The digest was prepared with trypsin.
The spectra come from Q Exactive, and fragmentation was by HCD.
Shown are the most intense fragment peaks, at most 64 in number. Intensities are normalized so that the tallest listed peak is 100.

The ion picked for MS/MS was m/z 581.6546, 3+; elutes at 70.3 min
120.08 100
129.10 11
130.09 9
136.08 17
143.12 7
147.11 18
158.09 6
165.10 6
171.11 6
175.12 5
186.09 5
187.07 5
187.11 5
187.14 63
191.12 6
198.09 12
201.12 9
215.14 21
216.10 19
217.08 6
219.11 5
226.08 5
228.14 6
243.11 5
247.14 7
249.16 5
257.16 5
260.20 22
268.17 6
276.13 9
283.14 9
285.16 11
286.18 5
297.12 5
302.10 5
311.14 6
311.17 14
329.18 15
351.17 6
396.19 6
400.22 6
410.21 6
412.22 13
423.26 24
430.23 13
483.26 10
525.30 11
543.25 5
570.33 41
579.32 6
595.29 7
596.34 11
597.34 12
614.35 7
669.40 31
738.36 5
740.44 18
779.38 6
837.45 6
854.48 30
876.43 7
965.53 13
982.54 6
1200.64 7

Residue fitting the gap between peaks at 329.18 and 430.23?
The difference is 101.05, which corresponds to threonine (T), residue mass 101.05.

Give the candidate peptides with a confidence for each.
1. TLNTIAFQNAVFYLK, 98%

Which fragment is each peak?
y_1 = 147.11; y_2 = 260.20; y_3 = 423.26; y_4 = 570.33; y_5 = 669.40; y_6 = 740.44; y_7 = 854.48; y_8 = 982.54; y_10 = 1200.64; b_2 = 215.14; b_3 = 329.18; b_4 = 430.23; b_6 = 614.35; y_1-H2O = 129.10; y_1-NH3 = 130.09; y_7-NH3 = 837.45; y_8-NH3++ = 483.26; b_3-H2O = 311.17; b_4-H2O = 412.22; b_5-H2O = 525.30; b_6-H2O = 596.34; a_2 = 187.14; AV-CO internal = 143.12; NA-CO internal = 158.09; AV internal = 171.11; NA internal = 186.09; AF-CO internal = 191.12; NT-H2O internal = 198.09; NT internal = 216.10; AF internal = 219.11; LN internal = 228.14; QN internal = 243.11; VF internal = 247.14; TIA-H2O internal = 268.17; FQ internal = 276.13; FY-CO internal = 283.14; NAV internal = 285.16; TIA internal = 286.18; FY internal = 311.14; NTIA internal = 400.22; VFY internal = 410.21; imm(F) = 120.08; imm(Y) = 136.08

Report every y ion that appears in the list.
y1, y2, y3, y4, y5, y6, y7, y8 and y10.

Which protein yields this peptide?
(thale cress) hypothetical protein (AXX17_At3g17720, A0A384KE43, Arabidopsis thaliana), residues 53 to 67 (other genes whose proteins hold it: 8).

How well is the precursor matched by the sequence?
A theoretical m/z of 581.6540 puts the error at +1.0 ppm.

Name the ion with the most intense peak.
What appears at m/z 120.08 is imm(F), namely the immonium ion of phenylalanine.